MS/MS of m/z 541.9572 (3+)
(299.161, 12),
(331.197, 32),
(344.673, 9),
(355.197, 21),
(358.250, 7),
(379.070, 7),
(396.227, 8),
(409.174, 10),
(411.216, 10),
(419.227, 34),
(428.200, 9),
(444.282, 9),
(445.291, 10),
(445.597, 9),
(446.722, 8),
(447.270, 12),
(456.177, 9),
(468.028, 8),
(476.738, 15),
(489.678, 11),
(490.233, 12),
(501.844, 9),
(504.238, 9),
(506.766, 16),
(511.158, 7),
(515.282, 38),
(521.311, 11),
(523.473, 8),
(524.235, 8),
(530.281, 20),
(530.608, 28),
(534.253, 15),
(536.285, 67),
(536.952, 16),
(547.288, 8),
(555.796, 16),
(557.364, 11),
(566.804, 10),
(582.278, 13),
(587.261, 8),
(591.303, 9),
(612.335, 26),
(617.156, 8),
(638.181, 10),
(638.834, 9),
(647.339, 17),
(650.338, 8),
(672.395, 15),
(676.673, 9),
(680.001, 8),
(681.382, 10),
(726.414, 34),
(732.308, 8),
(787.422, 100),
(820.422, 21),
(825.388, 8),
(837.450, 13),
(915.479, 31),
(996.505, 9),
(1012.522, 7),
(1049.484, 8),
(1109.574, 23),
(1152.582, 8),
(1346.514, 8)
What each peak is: 331.197: y3; 444.282: y4; 557.364: y5; 672.395: y6; 787.422: y7; 915.479: y8; 1012.522: y9; 506.766: y9^2+; 1109.574: y10; 515.282: b4; 612.335: b5; 355.197: b6^2+; 837.450: b7; 419.227: b7^2+; 476.738: b8^2+; 534.253: b9^2+; 647.339: b11^2+; 820.422: b7-17; 1049.484: b9-18; 582.278: b10-17^2+; 638.834: b11-17^2+; 358.250: a3; 536.285: precursor-17^3+
Proposed peptide: KKEEPPQDDIISPK
Chance of being right: 0.99
Modifications: none; Formula: C71H118N18O25; Monoisotopic mass: 1622.8516 Da; Error: -1.1 ppm; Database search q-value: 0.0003; Source protein: Nucleolar RNA helicase 2 (DDX21, A0A8D1LWS8); Location: 79-92; Observed mass: 1622.850 Da

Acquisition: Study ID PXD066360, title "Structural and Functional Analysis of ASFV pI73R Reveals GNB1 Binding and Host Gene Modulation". organism=Sus scrofa domesticus. Recorded for this sample: strain: WSL (wild boar lung cell line); material: cells; genotype: overexpression of ASFV pI73R-GFP. For digestion, trypsin was used. MS used: timsTOF Pro.